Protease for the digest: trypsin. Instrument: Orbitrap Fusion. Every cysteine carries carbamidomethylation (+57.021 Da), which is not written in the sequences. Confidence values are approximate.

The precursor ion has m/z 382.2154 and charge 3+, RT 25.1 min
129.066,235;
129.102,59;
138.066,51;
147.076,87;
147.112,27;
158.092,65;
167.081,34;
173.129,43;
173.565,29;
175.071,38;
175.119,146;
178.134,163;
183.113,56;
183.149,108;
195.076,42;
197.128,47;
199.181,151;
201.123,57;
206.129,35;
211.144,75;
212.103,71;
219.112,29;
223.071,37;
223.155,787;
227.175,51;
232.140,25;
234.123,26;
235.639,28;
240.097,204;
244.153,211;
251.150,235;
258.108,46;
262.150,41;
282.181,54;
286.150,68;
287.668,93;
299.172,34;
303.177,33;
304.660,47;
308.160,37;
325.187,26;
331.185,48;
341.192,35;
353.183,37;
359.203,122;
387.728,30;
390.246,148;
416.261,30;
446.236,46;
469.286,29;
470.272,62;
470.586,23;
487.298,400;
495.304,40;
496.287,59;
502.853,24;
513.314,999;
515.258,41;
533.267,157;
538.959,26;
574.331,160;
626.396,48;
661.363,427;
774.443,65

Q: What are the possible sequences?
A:
1. EQLLSSPSRK - high, 99%

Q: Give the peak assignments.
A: y1 at 147.11 | y3 at 390.25 | y4 at 487.30 | y4^2 at 244.15 | y5 at 574.33 | y5^2 at 287.67 | y6 at 661.36 | y6^2 at 331.19 | y7 at 774.44 | y7^2 at 387.73 | b2 at 258.11 | y1-H2O at 129.10 | y4-H2O at 469.29 | y4-NH3 at 470.27 | y4-NH3^2 at 235.64 | b2-H2O at 240.10 | b3-H2O at 353.18 | PSR internal at 341.19
Probably co-isolated: HIPIAGR, 2+, precursor 382.23. Ions: y1 at 175.12 | y2 at 232.14 | b2 at 251.15 | y3 at 303.18 | y4 at 416.26 | y5 at 513.31 | y6 at 626.40